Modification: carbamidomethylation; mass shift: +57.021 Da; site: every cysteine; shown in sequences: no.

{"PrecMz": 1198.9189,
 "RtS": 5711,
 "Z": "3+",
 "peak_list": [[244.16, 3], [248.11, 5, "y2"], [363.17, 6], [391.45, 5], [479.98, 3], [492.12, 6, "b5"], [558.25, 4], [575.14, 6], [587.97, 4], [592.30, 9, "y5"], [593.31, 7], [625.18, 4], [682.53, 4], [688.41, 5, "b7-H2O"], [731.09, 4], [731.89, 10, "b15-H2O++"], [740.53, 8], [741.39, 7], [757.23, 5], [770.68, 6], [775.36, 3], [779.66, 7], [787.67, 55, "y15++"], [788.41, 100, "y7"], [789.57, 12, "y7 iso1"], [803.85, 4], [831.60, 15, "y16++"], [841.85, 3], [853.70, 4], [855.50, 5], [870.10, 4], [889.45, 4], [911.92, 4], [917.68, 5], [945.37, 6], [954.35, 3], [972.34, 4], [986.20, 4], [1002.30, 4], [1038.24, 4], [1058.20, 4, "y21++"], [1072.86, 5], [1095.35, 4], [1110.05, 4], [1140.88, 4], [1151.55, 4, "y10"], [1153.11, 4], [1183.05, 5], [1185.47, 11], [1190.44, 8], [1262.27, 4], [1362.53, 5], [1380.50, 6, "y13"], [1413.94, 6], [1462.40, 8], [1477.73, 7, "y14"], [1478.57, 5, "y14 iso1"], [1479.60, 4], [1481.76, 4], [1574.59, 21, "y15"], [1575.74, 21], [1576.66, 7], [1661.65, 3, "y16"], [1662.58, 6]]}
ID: AGYVTTLDGEEGSVTIIGAVSPPGGDFSEPVTENTK (fairly high)
PTMs: none; Calculated monoisotopic mass: 3593.7261 Da; Explained intensity: 52%; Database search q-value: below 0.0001; Protein's organism: Filifactor alocis; Precursor neutral mass: 3593.735 Da

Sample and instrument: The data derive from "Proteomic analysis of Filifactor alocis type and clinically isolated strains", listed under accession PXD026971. Organism of origin: Filifactor alocis. Recorded for this sample: material: cells; medium: fastidious anaerobe agar; time: 3 days; extract: tryptic digest (PreOmics iST). Cleaved with trypsin. Run on Orbitrap Fusion, fragmented with HCD. Low-resolution MS/MS; allow 0.5 m/z on fragment masses.